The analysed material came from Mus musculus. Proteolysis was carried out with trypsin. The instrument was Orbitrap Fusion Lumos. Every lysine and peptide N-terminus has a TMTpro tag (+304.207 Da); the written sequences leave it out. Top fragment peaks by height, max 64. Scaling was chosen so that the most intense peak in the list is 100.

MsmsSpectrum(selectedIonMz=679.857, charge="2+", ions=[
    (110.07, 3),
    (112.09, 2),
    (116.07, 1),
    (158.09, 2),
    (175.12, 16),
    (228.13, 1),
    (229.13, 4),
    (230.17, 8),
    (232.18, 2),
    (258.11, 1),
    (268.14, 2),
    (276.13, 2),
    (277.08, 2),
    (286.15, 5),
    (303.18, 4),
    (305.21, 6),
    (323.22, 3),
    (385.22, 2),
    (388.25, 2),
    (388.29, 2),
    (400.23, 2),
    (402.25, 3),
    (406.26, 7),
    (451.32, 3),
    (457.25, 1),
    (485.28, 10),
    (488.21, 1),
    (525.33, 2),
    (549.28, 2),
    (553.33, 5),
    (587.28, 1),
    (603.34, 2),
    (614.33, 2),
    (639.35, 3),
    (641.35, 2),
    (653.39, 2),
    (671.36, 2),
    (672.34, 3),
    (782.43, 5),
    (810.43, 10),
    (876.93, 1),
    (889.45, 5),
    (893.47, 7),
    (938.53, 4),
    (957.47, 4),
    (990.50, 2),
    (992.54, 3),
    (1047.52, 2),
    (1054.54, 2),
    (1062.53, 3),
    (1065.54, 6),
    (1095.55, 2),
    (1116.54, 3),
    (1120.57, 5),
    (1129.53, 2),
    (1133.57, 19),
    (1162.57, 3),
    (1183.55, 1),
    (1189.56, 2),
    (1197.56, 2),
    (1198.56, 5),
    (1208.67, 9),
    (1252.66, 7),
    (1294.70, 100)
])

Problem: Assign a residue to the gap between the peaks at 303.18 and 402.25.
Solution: gap=99.07; residue=valine (V); residue mass=99.07

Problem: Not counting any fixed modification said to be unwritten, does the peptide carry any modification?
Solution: Yes, it carries oxidation on M5.

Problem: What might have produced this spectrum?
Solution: TFQEM[Oxidation]VQR (confidence 99%)

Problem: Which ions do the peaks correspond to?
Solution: 175.12: y1 | 303.18: y2 | 402.25: y3 | 549.28: y4 | 406.26: b1 | 553.33: b2 | 810.43: b4 | 957.47: b5 | 158.09: y1-NH3 | 286.15: y2-NH3 | 385.22: y3-NH3 | 485.28: y4-CH4SO | 614.33: y5-CH4SO | 889.45: y7-CH4SO | 893.47: b5-CH4SO | 992.54: b6-CH4SO | 525.33: a2 | 653.39: a3 | 782.43: a4 | 112.09: R-NH3 immonium | 305.21: intact tag

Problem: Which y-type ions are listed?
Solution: y1, y2, y3 and y4.

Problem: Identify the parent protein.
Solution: Anaphase-promoting complex subunit 2 (Anapc2, Q8BZQ7), residues 183 to 190.

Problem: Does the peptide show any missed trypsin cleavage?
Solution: Missed sites: 0.

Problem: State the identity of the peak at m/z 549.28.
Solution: The ion y4 gives the peak at m/z 549.28; it corresponds to the last 4 residues (MVQR), charge 1+.